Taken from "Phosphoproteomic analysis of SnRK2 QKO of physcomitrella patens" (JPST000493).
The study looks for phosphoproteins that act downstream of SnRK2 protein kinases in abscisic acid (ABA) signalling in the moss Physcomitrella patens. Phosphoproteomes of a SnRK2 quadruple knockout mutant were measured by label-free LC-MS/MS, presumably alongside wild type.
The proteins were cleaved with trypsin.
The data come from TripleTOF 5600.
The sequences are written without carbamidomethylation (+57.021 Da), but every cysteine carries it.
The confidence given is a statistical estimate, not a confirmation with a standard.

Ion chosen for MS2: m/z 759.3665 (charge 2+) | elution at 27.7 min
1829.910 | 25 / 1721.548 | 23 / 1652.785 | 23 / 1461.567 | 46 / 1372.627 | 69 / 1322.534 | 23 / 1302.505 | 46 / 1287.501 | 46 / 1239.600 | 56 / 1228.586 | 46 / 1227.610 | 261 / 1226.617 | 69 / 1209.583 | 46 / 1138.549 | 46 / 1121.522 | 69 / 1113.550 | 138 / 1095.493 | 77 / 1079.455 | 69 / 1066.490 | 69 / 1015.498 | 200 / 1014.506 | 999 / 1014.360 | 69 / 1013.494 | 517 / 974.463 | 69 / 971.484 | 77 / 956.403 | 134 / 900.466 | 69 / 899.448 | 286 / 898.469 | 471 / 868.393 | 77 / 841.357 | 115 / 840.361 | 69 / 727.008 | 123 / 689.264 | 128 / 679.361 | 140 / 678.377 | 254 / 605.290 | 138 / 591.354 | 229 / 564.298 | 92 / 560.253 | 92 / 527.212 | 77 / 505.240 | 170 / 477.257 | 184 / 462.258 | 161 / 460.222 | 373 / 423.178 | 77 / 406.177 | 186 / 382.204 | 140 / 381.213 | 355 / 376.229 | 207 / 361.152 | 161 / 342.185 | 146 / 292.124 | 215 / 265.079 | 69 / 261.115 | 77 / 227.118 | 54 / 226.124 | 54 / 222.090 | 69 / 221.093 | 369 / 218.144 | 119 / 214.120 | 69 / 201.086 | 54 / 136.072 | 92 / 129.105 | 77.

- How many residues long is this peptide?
  14 amino acid residues.

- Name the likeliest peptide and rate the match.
  YGANVDGYSPIYAK - very high, 99%

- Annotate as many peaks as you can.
  381.21 y_3 | 591.35 y_5 | 678.38 y_6 | 898.47 y_8 | 1013.49 y_9 | 1226.62 y_11 | 221.09 b_2 | 292.12 b_3 | 406.18 b_4 | 505.24 b_5 | 840.36 b_8 | 1209.58 y_11-NH3 | 605.29 y_11-NH3^2

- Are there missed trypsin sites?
  No site was missed.

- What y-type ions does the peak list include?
  y3, y5, y6, y8, y9 and y11.

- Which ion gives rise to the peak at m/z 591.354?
  m/z 591.354 = y_5; the last 5 residues (PIYAK), charge 1+.

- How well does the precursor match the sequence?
  The m/z calculates to 759.3672, so the error is -0.9 ppm.